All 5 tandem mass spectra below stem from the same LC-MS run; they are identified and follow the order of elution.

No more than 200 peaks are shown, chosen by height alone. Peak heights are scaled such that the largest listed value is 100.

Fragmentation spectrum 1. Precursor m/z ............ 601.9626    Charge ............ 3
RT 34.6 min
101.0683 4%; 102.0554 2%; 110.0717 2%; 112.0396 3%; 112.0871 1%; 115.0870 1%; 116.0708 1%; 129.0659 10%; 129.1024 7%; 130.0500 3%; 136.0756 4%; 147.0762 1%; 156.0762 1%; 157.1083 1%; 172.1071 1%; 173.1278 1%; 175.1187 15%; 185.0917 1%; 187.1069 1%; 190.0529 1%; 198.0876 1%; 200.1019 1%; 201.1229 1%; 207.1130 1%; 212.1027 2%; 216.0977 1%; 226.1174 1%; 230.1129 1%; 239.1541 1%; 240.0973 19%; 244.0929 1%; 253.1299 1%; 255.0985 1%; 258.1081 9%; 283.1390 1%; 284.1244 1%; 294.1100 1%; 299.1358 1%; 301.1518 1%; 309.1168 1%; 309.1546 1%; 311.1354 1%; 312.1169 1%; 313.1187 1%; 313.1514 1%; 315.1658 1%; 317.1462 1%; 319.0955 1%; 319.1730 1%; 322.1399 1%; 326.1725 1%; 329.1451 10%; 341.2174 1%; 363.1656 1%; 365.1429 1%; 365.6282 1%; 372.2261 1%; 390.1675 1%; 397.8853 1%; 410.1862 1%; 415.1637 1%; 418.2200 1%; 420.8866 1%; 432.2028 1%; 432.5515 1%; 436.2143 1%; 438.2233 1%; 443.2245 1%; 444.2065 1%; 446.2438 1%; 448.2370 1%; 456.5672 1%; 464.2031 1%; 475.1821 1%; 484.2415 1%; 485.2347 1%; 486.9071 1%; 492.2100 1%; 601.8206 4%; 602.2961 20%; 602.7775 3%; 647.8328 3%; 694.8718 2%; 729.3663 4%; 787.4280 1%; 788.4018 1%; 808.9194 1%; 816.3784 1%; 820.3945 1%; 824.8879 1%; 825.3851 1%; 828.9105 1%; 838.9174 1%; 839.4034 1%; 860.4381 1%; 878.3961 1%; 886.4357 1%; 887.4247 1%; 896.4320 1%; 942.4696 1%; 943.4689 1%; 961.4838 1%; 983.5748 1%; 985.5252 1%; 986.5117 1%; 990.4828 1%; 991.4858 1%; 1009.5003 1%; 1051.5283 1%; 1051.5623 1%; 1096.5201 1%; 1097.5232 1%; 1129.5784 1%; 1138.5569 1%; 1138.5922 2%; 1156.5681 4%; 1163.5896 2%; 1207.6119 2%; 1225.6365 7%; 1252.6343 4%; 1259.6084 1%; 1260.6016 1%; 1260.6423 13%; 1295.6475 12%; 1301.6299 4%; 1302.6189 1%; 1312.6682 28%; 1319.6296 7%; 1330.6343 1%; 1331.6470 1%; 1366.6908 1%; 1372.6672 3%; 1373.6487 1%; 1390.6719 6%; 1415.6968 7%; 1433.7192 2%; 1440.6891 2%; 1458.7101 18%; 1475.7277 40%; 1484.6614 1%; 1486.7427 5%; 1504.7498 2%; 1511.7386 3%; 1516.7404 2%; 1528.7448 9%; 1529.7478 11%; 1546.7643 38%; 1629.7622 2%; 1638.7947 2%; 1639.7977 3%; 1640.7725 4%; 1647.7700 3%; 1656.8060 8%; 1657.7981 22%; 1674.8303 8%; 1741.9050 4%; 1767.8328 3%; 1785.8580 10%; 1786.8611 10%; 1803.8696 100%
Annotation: 102.0554 (a1), 112.0871 (imm R-NH3), 130.0500 (b1), 136.0756 (imm Y), 157.1083 (y1-H2O), 172.1071 (int(QA-CO)), 175.1187 (y1), 187.1069 (int(VS)), 198.0876 (int(SQ-H2O)), 200.1019 (int(QA)), 216.0977 (int(SQ)), 230.1129 (a2), 240.0973 (b2-H2O), 258.1081 (b2), 301.1518 (a3), 311.1354 (b3-H2O), 312.1169 (b3-NH3), 313.1187 (b3-NH3 iso1), 322.1399 (int(AYS)), 329.1451 (b3), 363.1656 (int(QAY)), 475.1821 (b4-NH3), 492.2100 (b4), 647.8328 (y11-H2O²⁺), 729.3663 (y12-H2O²⁺), 828.9105 (y14-H2O²⁺), 1225.6365 (y10), 1295.6475 (y11-NH3), 1312.6682 (y11), 1458.7101 (y12-NH3), 1475.7277 (y12), 1529.7478 (y13-NH3), 1546.7643 (y13), 1629.7622 (b14), 1656.8060 (y14-H2O), 1657.7981 (y14-NH3), 1674.8303 (y14), 1803.8696 (p)
Candidate sequences:
1) [+42.0106]-SQAYSSSQRVSSYRR (0.99)
Precursor error: -0.0 ppm
Bonds covered: 6 of 14
Species: Mus musculus
Precursor neutral mass: 1802.866 Da
Residues whose order the peaks leave open: S6-R14

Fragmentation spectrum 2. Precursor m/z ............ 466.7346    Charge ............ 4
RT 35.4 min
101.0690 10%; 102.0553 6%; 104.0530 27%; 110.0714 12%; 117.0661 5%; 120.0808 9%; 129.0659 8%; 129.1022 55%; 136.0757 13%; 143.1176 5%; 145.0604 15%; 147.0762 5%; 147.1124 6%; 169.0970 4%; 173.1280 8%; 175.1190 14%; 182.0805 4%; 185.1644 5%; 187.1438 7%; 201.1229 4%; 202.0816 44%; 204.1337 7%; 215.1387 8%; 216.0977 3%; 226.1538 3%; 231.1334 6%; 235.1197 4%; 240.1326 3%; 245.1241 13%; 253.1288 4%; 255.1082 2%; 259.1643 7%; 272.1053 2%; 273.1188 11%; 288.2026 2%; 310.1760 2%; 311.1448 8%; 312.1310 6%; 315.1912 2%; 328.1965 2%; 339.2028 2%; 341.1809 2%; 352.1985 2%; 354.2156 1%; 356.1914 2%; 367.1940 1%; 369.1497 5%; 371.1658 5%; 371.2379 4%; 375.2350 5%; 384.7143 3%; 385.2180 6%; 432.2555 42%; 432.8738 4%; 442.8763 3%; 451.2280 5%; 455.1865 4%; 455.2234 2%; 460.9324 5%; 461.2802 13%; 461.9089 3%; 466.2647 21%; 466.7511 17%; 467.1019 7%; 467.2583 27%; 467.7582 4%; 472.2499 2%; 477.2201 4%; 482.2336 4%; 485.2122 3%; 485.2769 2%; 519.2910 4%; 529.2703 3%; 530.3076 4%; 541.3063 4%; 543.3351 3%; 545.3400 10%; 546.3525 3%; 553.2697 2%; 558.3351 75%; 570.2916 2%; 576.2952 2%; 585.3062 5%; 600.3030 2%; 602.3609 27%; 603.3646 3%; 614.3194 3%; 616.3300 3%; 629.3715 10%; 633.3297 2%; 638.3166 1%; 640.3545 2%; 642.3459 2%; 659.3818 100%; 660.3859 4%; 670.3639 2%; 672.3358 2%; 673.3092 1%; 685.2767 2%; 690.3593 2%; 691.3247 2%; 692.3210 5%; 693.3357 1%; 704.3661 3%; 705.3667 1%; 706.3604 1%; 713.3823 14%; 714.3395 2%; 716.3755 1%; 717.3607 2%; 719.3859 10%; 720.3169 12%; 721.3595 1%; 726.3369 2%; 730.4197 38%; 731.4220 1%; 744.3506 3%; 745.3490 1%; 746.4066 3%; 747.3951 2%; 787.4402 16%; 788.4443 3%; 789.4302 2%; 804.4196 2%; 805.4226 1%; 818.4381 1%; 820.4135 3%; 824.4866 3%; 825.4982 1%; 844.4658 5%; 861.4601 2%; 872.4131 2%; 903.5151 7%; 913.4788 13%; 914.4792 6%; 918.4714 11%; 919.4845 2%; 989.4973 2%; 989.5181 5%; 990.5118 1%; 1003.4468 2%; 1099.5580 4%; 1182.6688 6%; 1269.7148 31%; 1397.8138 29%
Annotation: 104.0530 (imm M), 175.1190 (y1), 216.0977 (int(GAS)), 255.1082 (int(GTN-H2O)), 272.1053 (b3-H2O), 273.1188 (int(GTN)), 315.1912 (y6²⁺), 451.2280 (y9-NH3²⁺), 461.2802 (y4), 541.3063 (y5-NH3), 558.3351 (y5), 629.3715 (y6), 730.4197 (y7), 731.4220 (y7 iso1), 861.4601 (y8), 989.5181 (y10), 1099.5580 (y11-H2O)
Candidate sequences:
1) MGTNKGASQAGMTAPGTKR (0.90)
Precursor error: +0.1 ppm
Bonds covered: 7 of 18
Species: Mus musculus
Precursor neutral mass: 1862.909 Da
Residues whose order the peaks leave open: M1-Q9, A10-G11, G16-K18

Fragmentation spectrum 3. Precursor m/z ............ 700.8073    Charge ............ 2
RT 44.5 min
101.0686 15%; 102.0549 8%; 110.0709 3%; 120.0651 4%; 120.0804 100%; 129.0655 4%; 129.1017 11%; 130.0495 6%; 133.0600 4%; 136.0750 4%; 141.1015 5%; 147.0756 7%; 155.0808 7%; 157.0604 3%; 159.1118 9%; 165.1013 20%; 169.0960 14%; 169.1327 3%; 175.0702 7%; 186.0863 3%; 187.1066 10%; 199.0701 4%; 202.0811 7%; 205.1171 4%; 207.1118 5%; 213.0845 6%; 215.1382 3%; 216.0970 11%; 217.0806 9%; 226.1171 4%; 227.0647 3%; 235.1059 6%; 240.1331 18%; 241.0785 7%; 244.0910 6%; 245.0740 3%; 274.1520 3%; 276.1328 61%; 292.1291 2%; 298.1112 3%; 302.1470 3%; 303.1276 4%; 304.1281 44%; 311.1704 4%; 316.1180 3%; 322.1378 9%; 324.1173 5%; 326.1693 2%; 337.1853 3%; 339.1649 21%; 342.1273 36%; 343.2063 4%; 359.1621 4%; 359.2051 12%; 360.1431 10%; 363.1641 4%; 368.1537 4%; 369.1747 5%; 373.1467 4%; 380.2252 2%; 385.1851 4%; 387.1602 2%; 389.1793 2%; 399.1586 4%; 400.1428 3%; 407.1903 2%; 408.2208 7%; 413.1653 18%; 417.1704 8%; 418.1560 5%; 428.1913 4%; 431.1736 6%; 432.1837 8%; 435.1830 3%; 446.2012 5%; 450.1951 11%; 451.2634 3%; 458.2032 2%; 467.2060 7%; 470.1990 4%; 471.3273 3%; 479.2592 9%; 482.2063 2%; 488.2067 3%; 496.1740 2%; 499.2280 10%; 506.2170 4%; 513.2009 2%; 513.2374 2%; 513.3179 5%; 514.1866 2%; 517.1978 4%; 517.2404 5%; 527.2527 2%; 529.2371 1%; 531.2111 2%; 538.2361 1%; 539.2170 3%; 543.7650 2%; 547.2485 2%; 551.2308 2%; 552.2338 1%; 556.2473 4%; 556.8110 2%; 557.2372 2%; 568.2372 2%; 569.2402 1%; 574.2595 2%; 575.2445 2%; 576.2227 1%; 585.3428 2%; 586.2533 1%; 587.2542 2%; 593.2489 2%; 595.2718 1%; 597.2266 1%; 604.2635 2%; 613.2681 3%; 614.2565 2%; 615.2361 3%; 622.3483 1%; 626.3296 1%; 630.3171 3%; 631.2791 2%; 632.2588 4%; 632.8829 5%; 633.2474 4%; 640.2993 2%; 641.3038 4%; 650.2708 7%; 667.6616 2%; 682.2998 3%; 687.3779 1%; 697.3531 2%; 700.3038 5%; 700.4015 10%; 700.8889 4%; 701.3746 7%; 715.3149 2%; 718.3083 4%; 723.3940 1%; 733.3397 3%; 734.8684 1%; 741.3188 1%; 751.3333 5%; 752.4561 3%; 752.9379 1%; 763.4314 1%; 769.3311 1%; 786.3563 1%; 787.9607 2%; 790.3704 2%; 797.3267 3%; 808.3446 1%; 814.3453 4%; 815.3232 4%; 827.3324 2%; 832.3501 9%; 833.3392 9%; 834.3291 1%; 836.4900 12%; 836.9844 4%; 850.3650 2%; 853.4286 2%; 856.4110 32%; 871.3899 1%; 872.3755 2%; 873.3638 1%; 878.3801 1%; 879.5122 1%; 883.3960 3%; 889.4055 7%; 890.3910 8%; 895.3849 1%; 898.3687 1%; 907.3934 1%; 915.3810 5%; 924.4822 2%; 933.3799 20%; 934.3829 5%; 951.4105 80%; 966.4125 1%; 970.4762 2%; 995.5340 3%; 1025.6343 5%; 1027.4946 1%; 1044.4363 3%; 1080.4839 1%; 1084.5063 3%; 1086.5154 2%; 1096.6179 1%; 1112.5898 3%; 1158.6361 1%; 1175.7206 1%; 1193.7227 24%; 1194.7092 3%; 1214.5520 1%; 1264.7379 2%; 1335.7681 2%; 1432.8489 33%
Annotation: 101.0686 (imm Q), 102.0549 (y1-H2O), 120.0651 (y1), 120.0804 (imm F), 147.0756 (a2), 157.0604 (b2-H2O), 175.0702 (b2), 186.0863 (int(AGG)), 202.0811 (int(GGS)), 216.0970 (y2-H2O), 217.0806 (y2-NH3), 292.1291 (int(FGS)), 302.1470 (int(PGF)), 303.1276 (y3-H2O), 304.1281 (b3-H2O), 322.1378 (b3), 363.1641 (int(SFQ)), 417.1704 (y5-H2O), 418.1560 (y5-NH3), 432.1837 (b4-H2O), 435.1830 (y5), 446.2012 (int(PGFGS)), 450.1951 (b4), 488.2067 (y6-H2O), 506.2170 (y6), 517.2404 (int(PGFGSA)), 529.2371 (b5-H2O), 547.2485 (b5), 576.2227 (y7-NH3), 586.2533 (b6-H2O), 593.2489 (y7), 604.2635 (b6), 632.2588 (y8-H2O), 633.2474 (y8-NH3), 650.2708 (y8), 751.3333 (b7), 895.3849 (b9), 951.4105 (y11)
Candidate sequences:
1) SSFQPGFGSAGGSNT (0.99)
Precursor error: -0.3 ppm
Bonds covered: 10 of 14
Species: Mus musculus
Precursor neutral mass: 1399.600 Da
Residues whose order the peaks leave open: G11-N14

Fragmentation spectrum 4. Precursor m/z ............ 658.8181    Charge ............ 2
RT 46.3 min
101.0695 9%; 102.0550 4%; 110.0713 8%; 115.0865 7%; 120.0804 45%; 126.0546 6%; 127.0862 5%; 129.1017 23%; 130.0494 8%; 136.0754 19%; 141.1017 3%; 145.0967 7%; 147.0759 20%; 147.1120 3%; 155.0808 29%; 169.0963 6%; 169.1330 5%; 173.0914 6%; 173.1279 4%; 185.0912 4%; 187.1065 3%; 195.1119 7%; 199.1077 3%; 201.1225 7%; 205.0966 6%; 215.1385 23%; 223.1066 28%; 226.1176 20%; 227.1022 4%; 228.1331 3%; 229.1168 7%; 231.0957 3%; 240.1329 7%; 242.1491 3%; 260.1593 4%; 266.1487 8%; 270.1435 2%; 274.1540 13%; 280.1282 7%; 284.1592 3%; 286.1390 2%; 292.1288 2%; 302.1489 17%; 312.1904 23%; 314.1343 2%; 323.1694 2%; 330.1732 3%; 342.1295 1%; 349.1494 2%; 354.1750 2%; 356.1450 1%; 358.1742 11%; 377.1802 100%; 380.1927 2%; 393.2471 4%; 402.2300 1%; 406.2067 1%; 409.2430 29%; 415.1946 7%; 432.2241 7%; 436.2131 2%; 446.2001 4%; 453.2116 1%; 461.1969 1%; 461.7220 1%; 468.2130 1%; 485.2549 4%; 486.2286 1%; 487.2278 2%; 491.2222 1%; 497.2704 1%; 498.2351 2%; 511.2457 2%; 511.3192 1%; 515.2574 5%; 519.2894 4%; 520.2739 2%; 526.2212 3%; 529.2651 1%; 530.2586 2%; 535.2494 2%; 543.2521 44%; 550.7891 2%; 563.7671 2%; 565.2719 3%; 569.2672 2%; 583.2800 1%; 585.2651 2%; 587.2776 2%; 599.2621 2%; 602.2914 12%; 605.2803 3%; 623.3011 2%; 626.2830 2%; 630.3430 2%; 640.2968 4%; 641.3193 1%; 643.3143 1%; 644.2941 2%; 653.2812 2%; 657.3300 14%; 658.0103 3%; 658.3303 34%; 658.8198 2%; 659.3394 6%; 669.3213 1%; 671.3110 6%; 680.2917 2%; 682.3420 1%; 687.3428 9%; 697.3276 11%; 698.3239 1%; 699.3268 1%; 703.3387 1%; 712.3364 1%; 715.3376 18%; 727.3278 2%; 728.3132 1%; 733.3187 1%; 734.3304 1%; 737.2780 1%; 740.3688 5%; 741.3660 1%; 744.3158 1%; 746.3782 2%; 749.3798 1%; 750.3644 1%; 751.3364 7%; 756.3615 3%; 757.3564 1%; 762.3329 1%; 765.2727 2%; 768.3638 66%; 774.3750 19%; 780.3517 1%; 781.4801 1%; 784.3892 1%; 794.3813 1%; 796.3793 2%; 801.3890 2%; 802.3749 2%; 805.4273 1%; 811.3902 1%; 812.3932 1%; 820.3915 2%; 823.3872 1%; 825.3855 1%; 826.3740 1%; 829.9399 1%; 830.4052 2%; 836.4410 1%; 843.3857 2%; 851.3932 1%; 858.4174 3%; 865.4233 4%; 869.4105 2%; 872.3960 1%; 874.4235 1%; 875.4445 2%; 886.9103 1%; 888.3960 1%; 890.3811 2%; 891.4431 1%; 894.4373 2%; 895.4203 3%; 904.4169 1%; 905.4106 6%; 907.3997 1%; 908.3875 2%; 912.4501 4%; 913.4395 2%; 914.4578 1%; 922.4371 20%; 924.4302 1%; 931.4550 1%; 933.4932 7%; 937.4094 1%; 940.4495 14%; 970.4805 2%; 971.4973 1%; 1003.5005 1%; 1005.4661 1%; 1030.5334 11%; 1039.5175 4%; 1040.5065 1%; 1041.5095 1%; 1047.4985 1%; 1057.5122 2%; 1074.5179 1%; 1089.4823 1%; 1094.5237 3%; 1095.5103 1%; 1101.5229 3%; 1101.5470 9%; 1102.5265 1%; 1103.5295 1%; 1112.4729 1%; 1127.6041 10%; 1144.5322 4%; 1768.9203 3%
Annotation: 101.0695 (imm Q), 120.0804 (imm F), 136.0754 (imm Y), 145.0967 (a2), 155.0808 (b2-H2O), 173.0914 (b2), 205.0966 (y2-H2O), 223.1066 (y2), 242.1491 (a3), 266.1487 (int(APP)), 270.1435 (b3), 280.1282 (y3), 302.1489 (int(PGF)), 323.1694 (int(PQP)), 349.1494 (int(YGQ)), 354.1750 (int(QPQ)), 358.1742 (int(PPY)), 377.1802 (y4), 380.1927 (int(PQPG)), 415.1946 (int(PPYG)), 446.2001 (int(PYGQ)), 530.2586 (b5), 543.2521 (int(PPYGQ)), 569.2672 (b6-H2O), 585.2651 (y6-NH3), 587.2776 (b6), 602.2914 (y6), 671.3110 (int(PYGQPQ)), 687.3428 (a7), 697.3276 (b7-H2O), 715.3376 (b7), 794.3813 (b8-H2O), 912.4501 (a9), 922.4371 (b9-H2O), 940.4495 (b9), 1094.5237 (b11), 1144.5322 (y11)
Candidate sequences:
1) TAPPYGQPQPGFG (0.99)
Precursor error: +1.5 ppm
Bonds covered: 8 of 12
Precursor neutral mass: 1315.622 Da
Residues whose order the peaks leave open: T1-A2, P4-Y5, P8-Q9, F12-G13

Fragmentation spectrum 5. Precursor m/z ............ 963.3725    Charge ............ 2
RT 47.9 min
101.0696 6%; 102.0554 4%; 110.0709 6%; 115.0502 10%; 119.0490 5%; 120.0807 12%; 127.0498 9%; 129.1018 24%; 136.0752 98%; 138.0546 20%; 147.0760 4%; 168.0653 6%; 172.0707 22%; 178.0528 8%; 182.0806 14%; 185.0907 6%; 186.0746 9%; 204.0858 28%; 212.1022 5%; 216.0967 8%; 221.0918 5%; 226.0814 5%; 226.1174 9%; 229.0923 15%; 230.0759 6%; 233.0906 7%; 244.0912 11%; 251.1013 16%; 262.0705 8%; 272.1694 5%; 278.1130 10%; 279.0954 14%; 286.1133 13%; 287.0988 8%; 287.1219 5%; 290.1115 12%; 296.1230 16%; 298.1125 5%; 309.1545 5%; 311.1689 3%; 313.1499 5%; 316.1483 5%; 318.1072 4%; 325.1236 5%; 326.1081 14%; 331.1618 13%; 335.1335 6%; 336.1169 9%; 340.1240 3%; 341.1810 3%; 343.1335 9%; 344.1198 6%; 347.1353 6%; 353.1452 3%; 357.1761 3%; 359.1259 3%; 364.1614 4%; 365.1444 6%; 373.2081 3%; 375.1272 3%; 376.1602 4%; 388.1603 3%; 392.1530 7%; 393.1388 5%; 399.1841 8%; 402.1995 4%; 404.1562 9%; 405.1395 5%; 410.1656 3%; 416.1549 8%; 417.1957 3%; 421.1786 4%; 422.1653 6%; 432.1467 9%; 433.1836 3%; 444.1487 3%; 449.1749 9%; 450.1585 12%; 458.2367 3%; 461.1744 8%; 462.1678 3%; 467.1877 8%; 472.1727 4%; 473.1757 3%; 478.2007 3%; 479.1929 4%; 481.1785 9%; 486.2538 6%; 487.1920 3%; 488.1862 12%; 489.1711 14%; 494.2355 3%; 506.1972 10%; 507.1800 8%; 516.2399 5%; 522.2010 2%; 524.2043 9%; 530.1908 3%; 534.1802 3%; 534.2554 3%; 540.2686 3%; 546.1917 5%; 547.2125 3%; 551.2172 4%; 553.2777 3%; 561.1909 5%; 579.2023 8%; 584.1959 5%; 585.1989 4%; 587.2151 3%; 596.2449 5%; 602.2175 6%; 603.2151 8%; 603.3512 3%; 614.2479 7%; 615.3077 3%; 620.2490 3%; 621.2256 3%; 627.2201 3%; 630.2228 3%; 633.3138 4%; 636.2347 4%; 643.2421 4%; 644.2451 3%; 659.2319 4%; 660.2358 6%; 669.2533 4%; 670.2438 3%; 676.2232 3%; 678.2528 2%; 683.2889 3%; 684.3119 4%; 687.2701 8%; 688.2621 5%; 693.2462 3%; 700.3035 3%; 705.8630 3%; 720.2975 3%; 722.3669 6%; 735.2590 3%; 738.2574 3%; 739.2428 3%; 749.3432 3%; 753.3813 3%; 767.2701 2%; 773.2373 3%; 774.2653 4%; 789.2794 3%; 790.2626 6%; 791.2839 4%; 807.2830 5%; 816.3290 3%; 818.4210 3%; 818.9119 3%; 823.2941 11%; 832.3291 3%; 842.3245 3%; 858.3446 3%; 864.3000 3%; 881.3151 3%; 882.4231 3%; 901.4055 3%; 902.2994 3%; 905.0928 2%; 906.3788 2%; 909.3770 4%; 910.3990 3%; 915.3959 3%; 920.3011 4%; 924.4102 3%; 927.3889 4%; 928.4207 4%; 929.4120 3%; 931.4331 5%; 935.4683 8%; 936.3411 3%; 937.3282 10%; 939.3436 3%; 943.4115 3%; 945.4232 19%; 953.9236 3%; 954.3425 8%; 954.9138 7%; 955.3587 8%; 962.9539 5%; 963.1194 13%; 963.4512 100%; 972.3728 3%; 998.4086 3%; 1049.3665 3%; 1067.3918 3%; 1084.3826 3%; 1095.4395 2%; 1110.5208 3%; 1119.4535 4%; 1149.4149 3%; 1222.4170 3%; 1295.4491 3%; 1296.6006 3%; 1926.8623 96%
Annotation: 102.0554 (imm E), 115.0502 (b2), 120.0807 (imm F), 136.0752 (imm Y), 172.0707 (b3), 182.0806 (y1), 226.0814 (int(EGG-H2O)), 229.0923 (b4), 244.0912 (int(EGG)), 278.1130 (y2-H2O), 279.0954 (y2-NH3), 286.1133 (b5), 296.1230 (y2), 325.1236 (b6-H2O), 335.1335 (y3-H2O), 336.1169 (y3-NH3), 343.1335 (b6), 353.1452 (y3), 376.1602 (int(GGNF)), 392.1530 (y4-H2O), 393.1388 (y4-NH3), 410.1656 (y4), 450.1585 (y5-NH3), 467.1877 (y5), 478.2007 (a7), 488.1862 (b7-H2O), 506.1972 (b7), 603.2151 (b8-H2O), 614.2479 (y6), 621.2256 (b8), 660.2358 (b9-H2O), 678.2528 (b9), 823.2941 (b10-H2O), 937.3282 (b11-H2O), 955.3587 (b11), 1084.3826 (b12), 1295.4491 (b15-NH3)
Candidate sequences:
1) GGGGGGYDGYNEGGNFGGGNY (0.90)
Precursor error: +2.9 ppm
Bonds covered: 16 of 20
Precursor neutral mass: 1924.730 Da
Residues whose order the peaks leave open: Y10-N11, G13-N15

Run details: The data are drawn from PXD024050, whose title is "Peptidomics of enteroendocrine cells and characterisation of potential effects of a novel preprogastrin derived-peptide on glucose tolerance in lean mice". Taxon: Mus musculus. Protease treatment was omitted before the peptides were measured. Instrument of acquisition: Q Exactive.